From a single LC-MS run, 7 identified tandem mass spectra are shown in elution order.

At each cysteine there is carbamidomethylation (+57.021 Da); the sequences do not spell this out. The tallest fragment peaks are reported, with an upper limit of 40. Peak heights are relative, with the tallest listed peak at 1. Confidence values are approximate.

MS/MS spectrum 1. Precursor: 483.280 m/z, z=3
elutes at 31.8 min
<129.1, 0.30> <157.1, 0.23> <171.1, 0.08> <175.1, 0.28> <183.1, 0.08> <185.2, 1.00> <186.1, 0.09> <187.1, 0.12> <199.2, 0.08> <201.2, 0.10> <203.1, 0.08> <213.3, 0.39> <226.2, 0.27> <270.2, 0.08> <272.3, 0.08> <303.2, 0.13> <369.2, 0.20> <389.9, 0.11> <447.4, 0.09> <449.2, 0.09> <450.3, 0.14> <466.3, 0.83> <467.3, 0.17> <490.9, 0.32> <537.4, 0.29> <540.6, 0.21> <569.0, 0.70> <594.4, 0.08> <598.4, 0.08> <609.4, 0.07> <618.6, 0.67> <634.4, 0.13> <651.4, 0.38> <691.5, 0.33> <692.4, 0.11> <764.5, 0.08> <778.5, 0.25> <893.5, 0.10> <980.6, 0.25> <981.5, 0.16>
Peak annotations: 175.1 y1, 272.3 y2, 466.3 y4, 594.4 y5, 691.5 y6, 778.5 y7, 389.9 y7 2+, 893.5 y8, 447.4 y8 2+, 980.6 y9, 490.9 y9 2+, 569.0 y11 2+, 618.6 y12 2+, 213.3 b2, 449.2 y4-NH3, 609.4 y12-H2O 2+, 450.3 b5-H2O, 537.4 b6-H2O, 185.2 a2, 369.2 y3 or b4, 540.6 y10 2+ or b11 2+, 467.3 y4 isotope, 692.4 y6 isotope, 981.5 y9 isotope
Peptide matches:
1. LVVGVSDSPKPPPR | 99%

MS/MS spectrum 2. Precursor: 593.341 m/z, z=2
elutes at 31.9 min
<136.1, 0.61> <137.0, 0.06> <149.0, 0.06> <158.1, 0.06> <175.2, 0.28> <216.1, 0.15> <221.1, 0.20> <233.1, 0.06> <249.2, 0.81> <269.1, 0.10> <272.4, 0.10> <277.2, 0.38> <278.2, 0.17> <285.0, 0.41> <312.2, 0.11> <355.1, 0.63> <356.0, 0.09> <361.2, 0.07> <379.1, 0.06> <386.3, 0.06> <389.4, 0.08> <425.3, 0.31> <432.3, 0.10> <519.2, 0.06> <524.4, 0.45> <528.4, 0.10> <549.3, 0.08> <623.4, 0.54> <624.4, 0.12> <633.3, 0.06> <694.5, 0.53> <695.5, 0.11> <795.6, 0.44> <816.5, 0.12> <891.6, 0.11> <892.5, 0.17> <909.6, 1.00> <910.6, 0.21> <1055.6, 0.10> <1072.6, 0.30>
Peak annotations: 175.2 y1, 312.2 y2, 425.3 y3, 524.4 y4, 623.4 y5, 694.5 y6, 795.6 y7, 909.6 y8, 1072.6 y9, 277.2 b2, 158.1 y1-NH3, 389.4 y7-H2O 2+, 891.6 y8-H2O, 892.5 y8-NH3, 1055.6 y9-NH3, 249.2 a2, 136.1 imm(Y), 624.4 y5 isotope, 695.5 y6 isotope, 910.6 y8 isotope
Peptide matches:
1. IYNTAVVIHR | 99%

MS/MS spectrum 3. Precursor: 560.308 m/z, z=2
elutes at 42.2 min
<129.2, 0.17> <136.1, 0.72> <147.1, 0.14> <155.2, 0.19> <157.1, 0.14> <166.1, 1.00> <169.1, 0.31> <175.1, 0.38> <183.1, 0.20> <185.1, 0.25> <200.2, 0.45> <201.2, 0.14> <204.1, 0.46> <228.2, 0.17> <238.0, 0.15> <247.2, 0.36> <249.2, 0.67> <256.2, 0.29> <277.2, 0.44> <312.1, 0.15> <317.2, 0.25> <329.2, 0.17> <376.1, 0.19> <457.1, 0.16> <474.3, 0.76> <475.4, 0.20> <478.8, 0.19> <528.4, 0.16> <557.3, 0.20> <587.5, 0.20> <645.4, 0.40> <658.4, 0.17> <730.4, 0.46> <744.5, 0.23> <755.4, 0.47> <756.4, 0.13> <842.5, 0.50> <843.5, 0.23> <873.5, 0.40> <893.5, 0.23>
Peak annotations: 147.1 y1, 204.1 y2, 317.2 y3, 645.4 y6, 744.5 y7, 873.5 y8, 247.2 b2, 376.1 b3, 129.2 y1-H2O, 457.1 b4-H2O
Peptide matches:
1. VM[Oxidation]EVSQLIGK | 99%

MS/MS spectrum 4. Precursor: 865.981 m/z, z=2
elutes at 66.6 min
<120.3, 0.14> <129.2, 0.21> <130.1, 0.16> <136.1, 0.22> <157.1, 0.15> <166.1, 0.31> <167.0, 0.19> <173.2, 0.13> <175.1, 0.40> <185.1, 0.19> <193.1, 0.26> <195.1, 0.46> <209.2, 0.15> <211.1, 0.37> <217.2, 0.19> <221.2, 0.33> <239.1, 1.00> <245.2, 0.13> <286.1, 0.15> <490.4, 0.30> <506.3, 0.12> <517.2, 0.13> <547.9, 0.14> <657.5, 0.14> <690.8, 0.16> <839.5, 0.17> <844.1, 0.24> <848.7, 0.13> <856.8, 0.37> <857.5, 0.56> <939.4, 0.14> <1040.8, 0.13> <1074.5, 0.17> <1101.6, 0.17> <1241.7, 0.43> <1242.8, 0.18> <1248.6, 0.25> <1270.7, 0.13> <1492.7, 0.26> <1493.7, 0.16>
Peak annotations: 175.1 y1, 657.5 y7, 857.5 y9, 1241.7 y13, 221.2 b2, 490.4 b4, 1074.5 b10, 157.1 y1-H2O, 286.1 y3-NH3, 839.5 y9-H2O, 193.1 a2, 856.8 p-H2O 2+, 136.1 imm(Y), 1242.8 y13 isotope
Peptide matches:
1. GYLRPSTVAELGALAGR | 90%

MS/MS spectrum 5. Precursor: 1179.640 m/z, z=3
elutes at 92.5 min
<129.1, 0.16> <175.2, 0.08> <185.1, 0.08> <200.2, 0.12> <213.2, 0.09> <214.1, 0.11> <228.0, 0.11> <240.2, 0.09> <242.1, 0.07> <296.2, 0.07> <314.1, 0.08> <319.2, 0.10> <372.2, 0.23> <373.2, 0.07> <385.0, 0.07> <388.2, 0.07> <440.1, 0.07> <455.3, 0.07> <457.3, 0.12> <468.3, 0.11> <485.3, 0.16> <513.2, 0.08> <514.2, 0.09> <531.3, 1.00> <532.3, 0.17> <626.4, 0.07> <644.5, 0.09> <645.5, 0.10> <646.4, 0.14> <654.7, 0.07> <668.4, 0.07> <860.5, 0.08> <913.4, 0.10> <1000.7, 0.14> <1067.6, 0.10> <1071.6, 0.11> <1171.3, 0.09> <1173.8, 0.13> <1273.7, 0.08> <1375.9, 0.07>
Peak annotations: 319.2 y3, 531.3 y5, 644.5 y6, 913.4 y9, 1000.7 y10, 1071.6 y11, 1273.7 y13, 372.2 b4, 485.3 b5, 1067.6 b10, 860.5 b16 2+, 129.1 y1-H2O, 200.2 y2-H2O, 513.2 y5-H2O, 514.2 y5-NH3, 626.4 y6-H2O, 240.2 b3-H2O, 457.3 a5 or y9 2+, 1173.8 p-H2O 3+, 373.2 b4 isotope, 532.3 y5 isotope
Peptide matches:
1. ASVNIKPLEDKILVQANEAETTTASGLVIPDTAK | 90%

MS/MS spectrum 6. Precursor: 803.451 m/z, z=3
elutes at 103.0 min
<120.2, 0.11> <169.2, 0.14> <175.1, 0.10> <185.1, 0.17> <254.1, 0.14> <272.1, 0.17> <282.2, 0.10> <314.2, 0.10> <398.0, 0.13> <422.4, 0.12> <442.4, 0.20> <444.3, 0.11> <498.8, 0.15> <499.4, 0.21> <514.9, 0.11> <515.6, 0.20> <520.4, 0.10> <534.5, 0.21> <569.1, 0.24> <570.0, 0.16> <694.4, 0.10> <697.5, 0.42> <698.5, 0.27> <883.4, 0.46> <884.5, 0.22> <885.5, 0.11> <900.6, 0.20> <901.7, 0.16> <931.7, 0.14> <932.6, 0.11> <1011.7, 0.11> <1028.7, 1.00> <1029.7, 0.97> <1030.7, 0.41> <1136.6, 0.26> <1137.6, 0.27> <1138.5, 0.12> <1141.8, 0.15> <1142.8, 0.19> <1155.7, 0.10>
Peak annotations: 697.5 y6, 1028.7 y9, 514.9 y9 2+, 1141.8 y10, 444.3 b5, 883.4 b10, 498.8 b11 2+, 534.5 b12 2+, 1011.7 y9-NH3, 931.7 y8 or b20-H2O 2+, 120.2 imm(F), 884.5 b10 isotope
Peptide matches:
1. MPGGTPSSPALASILPSFPALLRK | 90%

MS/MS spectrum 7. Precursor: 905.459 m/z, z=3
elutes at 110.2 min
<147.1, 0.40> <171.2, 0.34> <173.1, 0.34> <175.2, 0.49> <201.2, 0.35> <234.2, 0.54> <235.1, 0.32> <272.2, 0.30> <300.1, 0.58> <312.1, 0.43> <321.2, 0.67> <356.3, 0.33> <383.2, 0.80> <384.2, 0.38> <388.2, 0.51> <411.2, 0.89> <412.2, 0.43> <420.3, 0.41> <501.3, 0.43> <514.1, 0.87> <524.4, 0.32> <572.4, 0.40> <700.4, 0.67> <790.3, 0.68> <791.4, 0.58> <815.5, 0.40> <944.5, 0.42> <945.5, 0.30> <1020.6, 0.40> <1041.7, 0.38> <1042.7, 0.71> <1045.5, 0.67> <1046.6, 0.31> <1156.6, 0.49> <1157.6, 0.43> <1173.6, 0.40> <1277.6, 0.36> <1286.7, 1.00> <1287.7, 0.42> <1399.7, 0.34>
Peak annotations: 175.2 y1, 388.2 y4, 501.3 y5, 572.4 y6, 700.4 y7, 815.5 y8, 944.5 y9, 1045.5 y10, 1173.6 y11, 1286.7 y12, 1399.7 y13, 201.2 b2, 173.1 a2, 945.5 y9 isotope, 1046.6 y10 isotope, 1287.7 y12 isotope
Peptide matches:
1. AEPSDVDVLFNQLLQTEDQALAAAR | 99%

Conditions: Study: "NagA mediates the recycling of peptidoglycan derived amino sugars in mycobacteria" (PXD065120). Source organism: Mycolicibacterium smegmatis. Sample details: material: whole cells; medium: Middlebrook 7H9; time: mid-exponential phase (OD600 0.8); genotype: wild type. The digesting enzyme was trypsin. The measurements were made on Orbitrap Fusion. Fragment m/z values are accurate only to about 0.5.